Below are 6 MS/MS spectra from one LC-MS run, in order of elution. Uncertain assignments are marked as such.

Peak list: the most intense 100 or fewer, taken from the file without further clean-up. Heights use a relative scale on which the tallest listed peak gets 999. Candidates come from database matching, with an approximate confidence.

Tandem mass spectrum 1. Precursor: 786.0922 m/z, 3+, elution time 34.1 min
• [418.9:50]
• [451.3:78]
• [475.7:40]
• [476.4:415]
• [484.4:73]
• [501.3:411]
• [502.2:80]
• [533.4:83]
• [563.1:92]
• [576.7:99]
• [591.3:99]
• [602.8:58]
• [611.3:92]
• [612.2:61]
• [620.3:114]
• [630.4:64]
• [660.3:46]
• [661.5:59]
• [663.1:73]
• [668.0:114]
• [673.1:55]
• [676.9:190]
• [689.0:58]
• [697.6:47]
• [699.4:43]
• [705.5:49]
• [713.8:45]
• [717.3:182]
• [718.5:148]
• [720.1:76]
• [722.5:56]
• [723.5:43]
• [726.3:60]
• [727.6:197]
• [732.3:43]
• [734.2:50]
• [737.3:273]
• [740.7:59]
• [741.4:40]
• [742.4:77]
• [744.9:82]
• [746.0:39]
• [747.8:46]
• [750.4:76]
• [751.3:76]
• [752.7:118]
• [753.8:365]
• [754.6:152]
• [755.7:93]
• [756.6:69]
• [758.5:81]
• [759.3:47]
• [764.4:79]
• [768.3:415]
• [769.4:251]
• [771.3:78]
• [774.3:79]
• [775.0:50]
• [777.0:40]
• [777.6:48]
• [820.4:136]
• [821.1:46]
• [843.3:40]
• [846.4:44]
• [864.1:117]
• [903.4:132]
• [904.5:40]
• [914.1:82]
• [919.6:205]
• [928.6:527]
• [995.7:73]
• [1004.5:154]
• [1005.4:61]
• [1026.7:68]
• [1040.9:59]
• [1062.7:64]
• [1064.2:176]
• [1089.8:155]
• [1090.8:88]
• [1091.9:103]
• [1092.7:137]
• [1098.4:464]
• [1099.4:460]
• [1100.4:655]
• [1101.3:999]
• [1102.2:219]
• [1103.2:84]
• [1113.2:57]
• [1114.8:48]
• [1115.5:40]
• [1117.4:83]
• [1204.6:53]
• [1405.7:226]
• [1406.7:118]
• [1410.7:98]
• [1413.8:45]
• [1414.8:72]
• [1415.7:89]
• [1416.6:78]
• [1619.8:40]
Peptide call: [+304.2071]-K[+304.2071]VDNSSLTGESEPQTR
How sure: very strong
Theoretical neutral mass: 2355.2527 Da
Stretches of unproven order: P13-T15
Assigned peaks: 928.6 [b12++]; 476.4 [b3++]; 501.3 [y4+]; 1405.7 [y13+]; 919.6 [b12-H2O++]; 727.6 [b8++]; 676.9 [b7++]; 717.3 [y6+]; 1004.5 [y9+]; 820.4 [b10++]; 903.4 [y8+]; 1406.7 [y13+ isotope]; 864.1 [b11++]; 620.3 [b6++]; 1091.9 [b15++]; 533.4 [b4++]; 1117.4 [y10+]; 502.2 [y4+ isotope]; 630.4 [y5+]; 1005.4 [y9+ isotope]; 602.8 [y11++]; 1204.6 [y11+]; 418.9 [b2++]; 846.4 [y7+]; 699.4 [y6-H2O+]; 904.5 [y8+ isotope]; 1619.8 [y15+]

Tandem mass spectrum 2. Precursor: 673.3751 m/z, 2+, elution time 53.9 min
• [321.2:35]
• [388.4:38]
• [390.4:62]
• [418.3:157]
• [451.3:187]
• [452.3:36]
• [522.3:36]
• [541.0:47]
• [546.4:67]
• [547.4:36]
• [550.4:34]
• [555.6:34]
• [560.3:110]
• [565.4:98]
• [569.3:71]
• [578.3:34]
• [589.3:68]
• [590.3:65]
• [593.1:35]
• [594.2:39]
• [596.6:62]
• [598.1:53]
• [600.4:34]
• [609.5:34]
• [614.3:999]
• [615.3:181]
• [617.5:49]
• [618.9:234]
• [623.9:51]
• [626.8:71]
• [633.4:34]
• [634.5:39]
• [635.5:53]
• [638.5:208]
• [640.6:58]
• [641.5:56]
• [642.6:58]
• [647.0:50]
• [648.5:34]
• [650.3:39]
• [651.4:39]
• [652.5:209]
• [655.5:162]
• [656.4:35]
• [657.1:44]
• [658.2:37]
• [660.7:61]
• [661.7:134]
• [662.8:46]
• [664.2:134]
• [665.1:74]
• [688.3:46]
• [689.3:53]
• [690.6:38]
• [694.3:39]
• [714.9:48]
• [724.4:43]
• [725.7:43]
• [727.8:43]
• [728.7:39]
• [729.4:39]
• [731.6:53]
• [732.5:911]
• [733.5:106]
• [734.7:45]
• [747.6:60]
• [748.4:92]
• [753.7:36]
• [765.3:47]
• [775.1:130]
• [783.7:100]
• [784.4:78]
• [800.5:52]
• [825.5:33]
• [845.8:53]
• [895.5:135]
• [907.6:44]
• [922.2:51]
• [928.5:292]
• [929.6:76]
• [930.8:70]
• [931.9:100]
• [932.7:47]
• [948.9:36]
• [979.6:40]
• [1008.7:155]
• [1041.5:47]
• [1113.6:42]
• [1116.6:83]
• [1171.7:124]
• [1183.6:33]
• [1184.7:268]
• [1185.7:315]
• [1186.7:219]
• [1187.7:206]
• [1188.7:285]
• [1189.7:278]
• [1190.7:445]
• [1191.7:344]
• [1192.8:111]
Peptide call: [+304.2071]-IQADYLYR
How sure: very strong
Theoretical neutral mass: 1344.7362 Da
Organism: Homo sapiens
Stretches of unproven order: none
Assigned peaks: 614.3 [y4+]; 732.5 [b4+]; 928.5 [y7+]; 451.3 [y3+]; 615.3 [y4+ isotope]; 418.3 [b1+]; 1008.7 [b6+]; 895.5 [b5+]; 1171.7 [b7+]; 733.5 [b4+ isotope]; 929.6 [y7+ isotope]; 546.4 [b2+]; 390.4 [a1+]; 800.5 [y6+]; 617.5 [b3+]; 729.4 [y5+]; 452.3 [y3+ isotope]; 321.2 [y2-NH3+]; 600.4 [b3-NH3+]

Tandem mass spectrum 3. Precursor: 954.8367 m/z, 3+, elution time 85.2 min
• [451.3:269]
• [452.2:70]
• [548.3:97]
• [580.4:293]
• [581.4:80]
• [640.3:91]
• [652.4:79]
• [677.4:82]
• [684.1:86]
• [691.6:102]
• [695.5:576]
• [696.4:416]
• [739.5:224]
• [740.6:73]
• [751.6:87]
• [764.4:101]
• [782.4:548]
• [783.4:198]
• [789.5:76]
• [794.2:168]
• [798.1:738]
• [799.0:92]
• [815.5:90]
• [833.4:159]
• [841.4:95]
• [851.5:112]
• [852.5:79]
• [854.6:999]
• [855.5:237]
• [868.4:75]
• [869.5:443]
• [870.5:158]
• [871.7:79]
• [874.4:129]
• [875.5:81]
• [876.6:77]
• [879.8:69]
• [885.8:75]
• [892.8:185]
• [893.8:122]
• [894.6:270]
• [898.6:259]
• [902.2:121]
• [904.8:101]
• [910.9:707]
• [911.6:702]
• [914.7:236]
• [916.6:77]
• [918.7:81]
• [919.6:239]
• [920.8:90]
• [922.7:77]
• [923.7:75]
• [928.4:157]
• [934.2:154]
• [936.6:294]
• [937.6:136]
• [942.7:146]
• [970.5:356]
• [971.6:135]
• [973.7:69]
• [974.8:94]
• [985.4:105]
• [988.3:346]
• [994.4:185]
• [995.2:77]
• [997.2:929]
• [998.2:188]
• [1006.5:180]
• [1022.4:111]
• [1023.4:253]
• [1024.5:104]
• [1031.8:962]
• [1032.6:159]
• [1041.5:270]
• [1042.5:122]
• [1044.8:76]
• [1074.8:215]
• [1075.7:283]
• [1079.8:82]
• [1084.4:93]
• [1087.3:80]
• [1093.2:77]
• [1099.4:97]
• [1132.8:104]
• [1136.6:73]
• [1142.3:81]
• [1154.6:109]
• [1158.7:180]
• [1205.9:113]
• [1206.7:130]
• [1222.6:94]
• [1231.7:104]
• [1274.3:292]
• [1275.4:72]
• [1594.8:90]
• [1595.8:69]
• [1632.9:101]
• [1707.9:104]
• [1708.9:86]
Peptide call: [+304.2071]-IDLC[+57.0215]LSSEGSEVILATSSDEK[+304.2071] as its M+1 isotope
How sure: very strong
Theoretical neutral mass: 2860.4873 Da
Organism: Homo sapiens
Stretches of unproven order: I1-S6, S7-V12
Assigned peaks: 854.6 [b13++]; 1031.8 [b17-H2O++]; 997.2 [b16++]; 798.1 [b12++]; 910.9 [b14++]; 695.5 [y3+]; 782.4 [y4+]; 869.5 [y5+]; 970.5 [y6+]; 988.3 [b16-H2O++]; 580.4 [y2+]; 1041.5 [y7+]; 451.3 [y1+]; 919.6 [b5+ or y15-H2O++]; 739.5 [b11-H2O++ or y11-H2O++]; 783.4 [y4+ isotope]; 1006.5 [b6+]; 870.5 [y5+ isotope]; 928.4 [y15++]; 971.6 [y6+ isotope]; 1042.5 [y7+ isotope]; 902.2 [b14-H2O++]; 851.5 [y5-H2O+]; 1154.6 [y8+]; 1707.9 [b13+]; 764.4 [y4-H2O+]; 1222.6 [b8+ or y20++]; 1084.4 [b18++]; 1594.8 [b12+]; 684.1 [y10++ or b10++]; 1708.9 [b13+ isotope]; 677.4 [y3-H2O+]; 581.4 [y2+ isotope]; 1136.6 [y8-H2O+]; 452.2 [y1+ isotope]; 1595.8 [b12+ isotope]

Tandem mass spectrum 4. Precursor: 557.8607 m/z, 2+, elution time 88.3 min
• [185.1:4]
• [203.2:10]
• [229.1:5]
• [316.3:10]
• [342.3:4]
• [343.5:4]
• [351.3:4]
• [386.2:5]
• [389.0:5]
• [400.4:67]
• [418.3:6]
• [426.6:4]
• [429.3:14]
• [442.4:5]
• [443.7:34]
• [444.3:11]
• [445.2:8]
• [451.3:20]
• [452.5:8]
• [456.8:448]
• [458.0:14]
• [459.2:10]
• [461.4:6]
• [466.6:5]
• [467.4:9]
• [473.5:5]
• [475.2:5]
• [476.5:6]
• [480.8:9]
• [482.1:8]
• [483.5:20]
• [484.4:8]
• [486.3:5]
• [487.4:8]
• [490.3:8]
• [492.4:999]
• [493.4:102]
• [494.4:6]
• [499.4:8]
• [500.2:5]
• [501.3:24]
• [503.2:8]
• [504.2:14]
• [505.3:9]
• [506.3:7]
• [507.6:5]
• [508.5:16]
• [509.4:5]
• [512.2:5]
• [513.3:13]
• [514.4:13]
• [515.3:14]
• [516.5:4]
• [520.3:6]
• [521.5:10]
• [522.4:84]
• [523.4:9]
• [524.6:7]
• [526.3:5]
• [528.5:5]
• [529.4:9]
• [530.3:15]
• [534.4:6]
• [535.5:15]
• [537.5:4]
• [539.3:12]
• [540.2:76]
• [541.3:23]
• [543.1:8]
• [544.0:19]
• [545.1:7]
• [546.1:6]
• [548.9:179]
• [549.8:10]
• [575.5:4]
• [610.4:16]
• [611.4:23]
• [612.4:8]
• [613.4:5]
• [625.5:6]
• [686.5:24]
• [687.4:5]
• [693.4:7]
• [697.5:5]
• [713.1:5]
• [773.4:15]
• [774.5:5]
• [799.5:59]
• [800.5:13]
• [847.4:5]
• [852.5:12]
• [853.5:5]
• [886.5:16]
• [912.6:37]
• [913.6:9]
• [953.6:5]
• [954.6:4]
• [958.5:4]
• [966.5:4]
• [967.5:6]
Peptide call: [+304.2071]-NAPVLLAL
How sure: moderate
Assigned peaks: 548.9 [prec-H2O++]; 799.5 [b5+]; 912.6 [b6+]; 686.5 [b4+]; 800.5 [b5+ isotope]; 913.6 [b6+ isotope]; 687.4 [b4+ isotope]

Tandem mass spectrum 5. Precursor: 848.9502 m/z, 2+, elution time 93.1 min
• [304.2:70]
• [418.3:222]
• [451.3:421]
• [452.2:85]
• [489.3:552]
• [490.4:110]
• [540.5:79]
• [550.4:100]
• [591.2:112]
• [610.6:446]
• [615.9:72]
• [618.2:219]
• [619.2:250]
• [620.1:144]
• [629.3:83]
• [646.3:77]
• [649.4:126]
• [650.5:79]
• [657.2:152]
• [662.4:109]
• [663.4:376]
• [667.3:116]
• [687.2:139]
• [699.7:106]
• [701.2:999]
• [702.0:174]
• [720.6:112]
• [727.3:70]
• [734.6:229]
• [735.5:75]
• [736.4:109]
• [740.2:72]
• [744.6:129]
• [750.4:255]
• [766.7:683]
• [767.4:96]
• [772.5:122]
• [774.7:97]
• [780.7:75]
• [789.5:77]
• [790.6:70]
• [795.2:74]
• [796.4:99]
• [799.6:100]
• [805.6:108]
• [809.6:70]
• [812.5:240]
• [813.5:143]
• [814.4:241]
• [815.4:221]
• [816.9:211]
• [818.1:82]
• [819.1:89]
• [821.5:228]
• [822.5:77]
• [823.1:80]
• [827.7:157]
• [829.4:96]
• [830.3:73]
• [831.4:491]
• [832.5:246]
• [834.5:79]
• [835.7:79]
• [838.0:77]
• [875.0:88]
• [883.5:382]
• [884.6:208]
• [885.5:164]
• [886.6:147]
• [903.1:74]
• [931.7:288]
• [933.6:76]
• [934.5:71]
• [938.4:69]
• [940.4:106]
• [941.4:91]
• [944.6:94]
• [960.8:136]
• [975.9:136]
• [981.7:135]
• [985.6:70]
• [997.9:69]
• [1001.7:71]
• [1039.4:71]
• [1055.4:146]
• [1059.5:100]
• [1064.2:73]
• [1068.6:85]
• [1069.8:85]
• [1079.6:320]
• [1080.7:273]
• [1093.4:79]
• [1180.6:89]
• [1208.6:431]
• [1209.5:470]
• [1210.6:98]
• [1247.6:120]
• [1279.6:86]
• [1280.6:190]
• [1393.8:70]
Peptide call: [+304.2071]-IAPPEAPVTGYMF
How sure: strong
Theoretical neutral mass: 1695.8867 Da
Organism: Homo sapiens
Stretches of unproven order: P3-E5, P7-V8, G10-F13
Assigned peaks: 489.3 [b2+]; 1208.6 [y11+]; 883.5 [b6+]; 1079.6 [b8+]; 1080.7 [b8+ isotope]; 814.4 [y7+]; 812.5 [b5+]; 418.3 [b1+]; 618.2 [y5+]; 884.6 [b6+ isotope]; 813.5 [b5+ isotope]; 490.4 [b2+ isotope]; 796.4 [y7-H2O+]; 1180.6 [b9+]; 1279.6 [y12+]

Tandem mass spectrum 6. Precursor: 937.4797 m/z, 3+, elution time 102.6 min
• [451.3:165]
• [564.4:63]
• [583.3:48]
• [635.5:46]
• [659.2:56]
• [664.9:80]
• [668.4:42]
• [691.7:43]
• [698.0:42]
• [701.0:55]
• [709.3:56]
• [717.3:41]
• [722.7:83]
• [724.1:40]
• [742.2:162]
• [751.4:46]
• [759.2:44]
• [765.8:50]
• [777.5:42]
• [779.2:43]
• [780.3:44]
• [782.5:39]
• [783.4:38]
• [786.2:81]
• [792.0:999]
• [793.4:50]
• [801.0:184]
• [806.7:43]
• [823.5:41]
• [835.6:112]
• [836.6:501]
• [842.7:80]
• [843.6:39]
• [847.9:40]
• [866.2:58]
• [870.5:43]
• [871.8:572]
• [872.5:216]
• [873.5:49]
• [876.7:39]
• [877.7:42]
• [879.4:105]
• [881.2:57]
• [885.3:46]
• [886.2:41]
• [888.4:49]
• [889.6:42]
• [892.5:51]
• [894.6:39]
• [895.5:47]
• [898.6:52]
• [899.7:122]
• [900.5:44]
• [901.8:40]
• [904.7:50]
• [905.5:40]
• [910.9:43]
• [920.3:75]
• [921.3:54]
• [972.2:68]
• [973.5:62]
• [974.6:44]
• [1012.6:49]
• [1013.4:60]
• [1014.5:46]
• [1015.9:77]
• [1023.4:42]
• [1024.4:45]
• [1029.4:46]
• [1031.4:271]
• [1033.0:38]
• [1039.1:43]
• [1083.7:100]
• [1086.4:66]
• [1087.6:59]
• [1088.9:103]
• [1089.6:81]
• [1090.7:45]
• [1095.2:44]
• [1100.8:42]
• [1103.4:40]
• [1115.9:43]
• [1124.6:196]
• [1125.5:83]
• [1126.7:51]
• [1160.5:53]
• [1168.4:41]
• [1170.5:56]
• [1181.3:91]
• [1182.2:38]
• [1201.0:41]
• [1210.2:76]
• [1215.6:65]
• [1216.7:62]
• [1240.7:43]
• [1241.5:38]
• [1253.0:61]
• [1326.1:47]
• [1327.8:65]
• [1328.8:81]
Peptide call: unidentified

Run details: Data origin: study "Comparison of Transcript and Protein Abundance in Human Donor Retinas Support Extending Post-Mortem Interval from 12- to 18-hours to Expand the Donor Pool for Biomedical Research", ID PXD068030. The sample material stems from Homo sapiens. Sample conditions: material: retina (macular punch inferior to fovea); mixed in multiplex: post-mortem interval 12 h and 18 h, 7 donors; fraction: high pH fraction 26% acetonitrile. Protease: trypsin. Mass spectrometer: Orbitrap Eclipse. Fragmentation method: CID. Fragment masses are of low resolution, good to about 0.5 m/z.